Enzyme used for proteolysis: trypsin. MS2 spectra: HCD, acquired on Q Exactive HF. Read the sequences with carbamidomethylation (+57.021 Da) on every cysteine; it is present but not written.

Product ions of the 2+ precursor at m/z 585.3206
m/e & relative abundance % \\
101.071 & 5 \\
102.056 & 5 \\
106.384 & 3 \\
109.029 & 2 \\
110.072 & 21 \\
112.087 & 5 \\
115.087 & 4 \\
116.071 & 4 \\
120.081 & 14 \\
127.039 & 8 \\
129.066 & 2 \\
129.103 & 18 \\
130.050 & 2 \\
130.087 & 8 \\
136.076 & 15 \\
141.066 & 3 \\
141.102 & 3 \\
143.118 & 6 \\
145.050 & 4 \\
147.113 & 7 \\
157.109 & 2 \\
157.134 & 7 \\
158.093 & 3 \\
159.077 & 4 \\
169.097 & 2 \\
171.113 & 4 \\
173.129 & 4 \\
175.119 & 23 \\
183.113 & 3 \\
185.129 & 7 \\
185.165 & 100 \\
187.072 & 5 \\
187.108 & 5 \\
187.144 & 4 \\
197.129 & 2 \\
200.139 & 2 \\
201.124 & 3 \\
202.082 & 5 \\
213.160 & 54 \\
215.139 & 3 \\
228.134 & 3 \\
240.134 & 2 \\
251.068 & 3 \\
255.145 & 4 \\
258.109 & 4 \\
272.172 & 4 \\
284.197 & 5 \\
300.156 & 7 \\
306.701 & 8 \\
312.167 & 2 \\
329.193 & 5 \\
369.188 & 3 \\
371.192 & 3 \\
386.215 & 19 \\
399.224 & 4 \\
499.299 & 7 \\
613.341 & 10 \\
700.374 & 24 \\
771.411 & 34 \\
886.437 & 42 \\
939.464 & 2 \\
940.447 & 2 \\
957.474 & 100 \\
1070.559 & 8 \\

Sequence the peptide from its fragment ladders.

Taking the precursor at m/z 585.3206 with its charge of 2+, we get a neutral mass of 1168.627 Da.

y ions: C-terminus first, starting mass water plus a proton (19.018):
y1 175.119: +156.101 = R
y2 272.172: +97.053 = P
y3 329.193: +57.021 = G
y4 386.215: +57.022 = G
y5 499.299: +113.084 = L/I
y6 613.341: +114.042 = N
y7 700.374: +87.033 = S
y8 771.411: +71.037 = A
y9 886.437: +115.026 = D
y10 957.474: +71.037 = A
y11 1070.559: +113.085 = L/I
Subtracting the last y ion from MH+: 99.07 = V

b series, N-terminal residue first, counted from a proton (1.007):
b2 213.160: +212.153 = a mass that would fit L/I + V
b3 284.197: +71.037 = A
b4 399.224: +115.027 = D

Spectrum assigned to VLADASNIGGPR (calc. 1168.620 Da). The mass differences alone cannot distinguish L from I.

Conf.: 99%
Assigned peaks: y1 +R 175.119, y2 +P 272.172, y3 +G 329.193, y4 +G 386.215, y5 +I 499.299, y6 +N 613.341, y7 +S 700.374, y8 +A 771.411, y9 +D 886.437, y10 +A 957.474, y11 +L 1070.559, b2 +VL 213.160, b3 +A 284.197, b4 +D 399.224, y1-H2O 157.109, y1-NH3 158.093, y2-NH3 255.145, y3-NH3 312.167, y4-NH3 369.188, y10-H2O 939.464, y10-NH3 940.447, a2 185.165, internal AS-H2O 141.066, internal IG-CO 143.118, internal LA-CO 157.134, internal AS 159.077, internal IG 171.113, internal LA 185.129, internal AD 187.072, internal NI-CO 200.139, internal SN 202.082, internal NI 228.134, internal ADA 258.109, internal LAD 300.156, internal LADA 371.192, immonium R-NH3 112.087